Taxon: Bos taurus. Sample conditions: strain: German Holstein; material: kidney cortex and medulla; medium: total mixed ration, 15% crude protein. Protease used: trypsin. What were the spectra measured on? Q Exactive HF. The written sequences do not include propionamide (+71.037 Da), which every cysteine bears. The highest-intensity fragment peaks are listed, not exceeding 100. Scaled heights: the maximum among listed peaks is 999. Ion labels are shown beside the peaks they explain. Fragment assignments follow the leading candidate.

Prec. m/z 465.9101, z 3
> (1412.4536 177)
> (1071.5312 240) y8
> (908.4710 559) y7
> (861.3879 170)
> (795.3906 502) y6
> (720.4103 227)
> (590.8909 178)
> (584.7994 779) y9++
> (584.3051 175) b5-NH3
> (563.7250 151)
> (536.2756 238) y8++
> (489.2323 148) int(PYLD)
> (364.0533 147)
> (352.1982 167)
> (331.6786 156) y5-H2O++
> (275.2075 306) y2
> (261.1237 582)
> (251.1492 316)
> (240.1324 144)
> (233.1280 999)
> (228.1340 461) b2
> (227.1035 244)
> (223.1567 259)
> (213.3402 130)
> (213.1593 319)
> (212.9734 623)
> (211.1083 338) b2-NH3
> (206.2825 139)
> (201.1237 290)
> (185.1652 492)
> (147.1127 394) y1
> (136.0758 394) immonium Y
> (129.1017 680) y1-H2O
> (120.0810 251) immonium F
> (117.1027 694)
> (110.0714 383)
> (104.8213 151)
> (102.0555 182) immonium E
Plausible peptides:
#1 VQPYLDEFQ[+0.9840]KK, probability 0.95
Mods: deamidation on Q9
Calculated mass: 1394.7082 Da
Precursor error: +0.2 ppm
Share of listed intensity explained: 45%
Backbone bonds with an ion: 6 of 10
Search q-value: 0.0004
From protein: Apolipoprotein A-I (APOA1, P15497)
Protein's organism: Bos taurus
Neutral mass: 1394.708 Da
Residues the ladder does not order: V1-Q2, D6-Q9